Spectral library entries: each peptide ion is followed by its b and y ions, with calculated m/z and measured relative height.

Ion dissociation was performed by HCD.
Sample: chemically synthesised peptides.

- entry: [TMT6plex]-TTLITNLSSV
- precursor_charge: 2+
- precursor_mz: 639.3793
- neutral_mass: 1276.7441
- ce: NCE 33
m=118.086 i=90 y1
m=205.118 i=340 y2
m=292.150 i=100 y3
m=331.218 i=20 b1
m=405.234 i=10 y4
m=432.266 i=60 b2
m=545.350 i=559 b3
m=658.434 i=839 b4
m=759.481 i=420 b5
m=873.524 i=999 b6
m=986.608 i=260 b7
m=1073.640 i=140 b8
$$$$

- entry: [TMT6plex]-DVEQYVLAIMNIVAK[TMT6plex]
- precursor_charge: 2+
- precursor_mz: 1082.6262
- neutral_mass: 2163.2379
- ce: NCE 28
m=345.197 i=180 b1
m=376.276 i=999 y1
m=444.266 i=300 b2
m=447.313 i=879 y2
m=546.381 i=539 y3
m=573.308 i=400 b3
m=659.465 i=190 y4
m=701.367 i=509 b4
m=773.508 i=380 y5
m=864.430 i=599 b5
m=904.549 i=869 y6
m=963.498 i=859 b6
m=1017.633 i=380 y7
m=1076.583 i=579 b7
m=1088.670 i=569 y8
m=1147.620 i=579 b8
m=1201.754 i=370 y9
m=1260.704 i=280 b9
m=1300.822 i=240 y10
m=1391.744 i=90 b10
m=1463.886 i=120 y11
$$$$

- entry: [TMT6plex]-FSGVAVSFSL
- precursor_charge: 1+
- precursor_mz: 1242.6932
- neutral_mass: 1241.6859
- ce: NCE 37
m=219.134 i=40 y2
m=377.239 i=350 b1
m=464.271 i=240 b2
m=521.292 i=759 b3
m=620.361 i=939 b4
m=691.398 i=999 b5
m=790.466 i=330 b6
m=877.498 i=200 b7
m=1024.567 i=40 b8
m=1111.599 i=40 b9
$$$$

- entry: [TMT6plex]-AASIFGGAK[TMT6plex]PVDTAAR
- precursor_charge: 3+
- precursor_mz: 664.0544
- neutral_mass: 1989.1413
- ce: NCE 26
m=175.119 i=120 y1
m=301.207 i=60 b1
m=317.193 i=10 y3
m=372.244 i=50 b2
m=418.241 i=609 y4
m=459.276 i=30 b3
m=533.268 i=10 y5
m=543.827 i=30 y8^2
m=572.361 i=60 b4
m=579.346 i=20 y9^2
m=607.856 i=30 y10^2
m=631.387 i=360 b9^2
m=636.367 i=70 y11^2
m=709.901 i=70 y12^2
m=719.429 i=30 b5
m=729.389 i=120 y7
m=766.443 i=30 y13^2
m=776.450 i=20 b6
m=786.961 i=999 b12^2
m=809.959 i=80 y14^2
m=833.472 i=20 b7
m=837.485 i=40 b13^2
m=845.478 i=100 y15^2
m=873.004 i=70 b14^2
m=904.509 i=20 b8
m=908.522 i=200 b15^2
$$$$

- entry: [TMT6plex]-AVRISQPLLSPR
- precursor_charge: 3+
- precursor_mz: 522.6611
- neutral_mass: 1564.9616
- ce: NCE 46
m=175.119 i=730 y1
m=272.172 i=435 y2
m=278.692 i=333 b3^2
m=301.207 i=589 b1
m=335.234 i=26 b4^2
m=341.716 i=38 y6^2
m=359.204 i=295 y3
m=378.750 i=192 b5^2
m=400.276 i=538 b2
m=442.779 i=973 b6^2
m=472.288 i=461 y4
m=491.306 i=666 b7^2
m=547.848 i=474 b8^2
m=556.377 i=51 b3
m=583.854 i=26 y10^2
m=585.372 i=359 y5
m=604.390 i=115 b9^2
m=633.388 i=38 y11^2
m=647.906 i=51 b10^2
m=682.425 i=999 y6
m=756.493 i=141 b5
m=810.483 i=115 y7
m=884.552 i=166 b6
m=897.515 i=320 y8
m=981.604 i=26 b7
m=1010.599 i=205 y9
m=1094.688 i=77 b8
$$$$

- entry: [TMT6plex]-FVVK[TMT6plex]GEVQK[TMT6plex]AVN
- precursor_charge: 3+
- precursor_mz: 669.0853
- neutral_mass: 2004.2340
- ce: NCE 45
m=133.061 i=10 y1
m=377.239 i=999 b1
m=466.820 i=110 b4^2
m=476.307 i=689 b2
m=495.331 i=60 b5^2
m=559.852 i=420 b6^2
m=575.375 i=350 b3
m=609.387 i=140 b7^2
m=660.424 i=110 y4
m=673.416 i=180 b8^2
m=788.483 i=90 y5
m=887.551 i=70 y6
m=1016.594 i=20 y7
m=1073.615 i=80 y8
m=1118.697 i=80 b6
m=1217.766 i=30 b7
m=1345.824 i=20 b8
$$$$

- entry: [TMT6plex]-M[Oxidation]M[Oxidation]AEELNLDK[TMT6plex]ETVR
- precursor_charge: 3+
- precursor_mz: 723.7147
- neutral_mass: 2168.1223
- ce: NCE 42
m=175.119 i=999 y1
m=274.187 i=150 y2
m=375.235 i=360 y3
m=377.206 i=80 b1
m=431.271 i=979 y5^2
m=488.785 i=70 y6^2
m=504.278 i=90 y4
m=524.241 i=20 b2
m=545.327 i=70 y7^2
m=602.348 i=120 y8^2
m=658.890 i=180 y9^2
m=723.412 i=260 y10^2
m=787.933 i=60 y11^2
m=823.452 i=170 y12^2
m=833.433 i=20 b10^2
m=861.536 i=150 y5
m=976.562 i=70 y6
m=1089.646 i=50 y7
m=1203.689 i=70 y8
m=1316.774 i=40 y9
m=1445.816 i=30 y10
m=1574.859 i=20 y11
$$$$

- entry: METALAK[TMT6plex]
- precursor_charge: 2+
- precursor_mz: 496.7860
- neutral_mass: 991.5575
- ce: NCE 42
m=261.090 i=360 b2
m=362.138 i=130 b3
m=376.276 i=719 y1
m=447.313 i=999 y2
m=560.397 i=420 y3
m=631.434 i=230 y4
m=732.482 i=180 y5
$$$$

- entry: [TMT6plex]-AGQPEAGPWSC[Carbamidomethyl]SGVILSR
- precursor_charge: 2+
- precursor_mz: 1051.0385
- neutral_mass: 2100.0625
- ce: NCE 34
m=175.119 i=120 y1
m=262.151 i=60 y2
m=301.207 i=230 b1
m=358.229 i=230 b2
m=486.287 i=999 b3
m=488.319 i=80 y4
m=583.340 i=20 b4
m=631.322 i=20 y11^2
m=644.409 i=50 y6
m=712.383 i=290 b5
m=731.441 i=60 y7
m=783.420 i=230 b6
m=808.398 i=80 y15^2
m=840.441 i=210 b7
m=891.472 i=70 y8
m=978.504 i=100 y9
m=1123.573 i=80 b9
m=1164.583 i=30 y10
m=1210.605 i=50 b10
m=1261.636 i=140 y11
m=1318.657 i=230 y12
m=1389.694 i=210 y13
m=1514.690 i=20 b13
m=1518.737 i=40 y14
m=1613.758 i=30 b14
m=1615.790 i=400 y15
m=1726.842 i=20 b15
m=1800.870 i=50 y17
$$$$

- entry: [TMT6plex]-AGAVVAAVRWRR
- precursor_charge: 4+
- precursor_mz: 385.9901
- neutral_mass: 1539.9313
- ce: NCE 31
m=175.119 i=260 y1
m=301.207 i=40 b1
m=305.519 i=50 y7^3
m=338.542 i=110 y8^3
m=358.229 i=210 b2
m=386.738 i=20 y5^2
m=414.251 i=40 y11^3
m=422.257 i=140 y6^2
m=429.266 i=999 b3
m=456.280 i=20 b11^3
m=457.775 i=709 y7^2
m=507.309 i=509 y8^2
m=517.299 i=10 y3
m=528.334 i=509 b4
m=556.844 i=40 y9^2
m=620.873 i=10 y11^2
m=627.403 i=40 b5
$$$$

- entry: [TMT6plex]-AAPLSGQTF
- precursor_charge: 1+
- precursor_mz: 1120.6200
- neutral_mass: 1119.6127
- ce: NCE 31
m=301.207 i=400 b1
m=372.244 i=999 b2
m=469.297 i=120 b3
m=582.381 i=490 b4
m=669.413 i=330 b5
m=726.435 i=180 b6
m=749.383 i=440 y7
m=820.420 i=170 y8
m=854.493 i=390 b7
m=955.541 i=240 b8
$$$$

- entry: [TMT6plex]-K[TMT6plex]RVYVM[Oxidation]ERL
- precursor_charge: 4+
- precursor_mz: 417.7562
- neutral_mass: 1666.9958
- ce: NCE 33
m=132.102 i=182 y1
m=248.515 i=863 b2^3
m=281.537 i=227 b3^3
m=288.203 i=636 y2
m=294.218 i=227 b1^2
m=335.892 i=590 b4^3
m=368.915 i=500 b5^3
m=372.268 i=136 b2^2
m=417.246 i=999 y3
m=460.941 i=272 b7^3
m=552.868 i=91 b5^2
m=564.281 i=454 y4
m=663.349 i=182 y5
$$$$

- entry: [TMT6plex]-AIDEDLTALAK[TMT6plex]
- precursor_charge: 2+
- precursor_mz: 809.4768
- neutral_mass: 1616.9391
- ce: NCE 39
m=301.207 i=809 b1
m=376.276 i=759 y1
m=414.291 i=360 b2
m=447.313 i=669 y2
m=529.318 i=879 b3
m=560.397 i=370 y3
m=631.434 i=320 y4
m=658.361 i=180 b4
m=659.377 i=30 y10^2
m=732.482 i=310 y5
m=773.388 i=999 b5
m=845.566 i=360 y6
m=886.472 i=280 b6
m=960.593 i=120 y7
m=987.520 i=280 b7
m=1058.557 i=350 b8
m=1089.635 i=230 y8
m=1171.641 i=210 b9
m=1204.662 i=140 y9
m=1242.678 i=110 b10
m=1317.746 i=80 y10
$$$$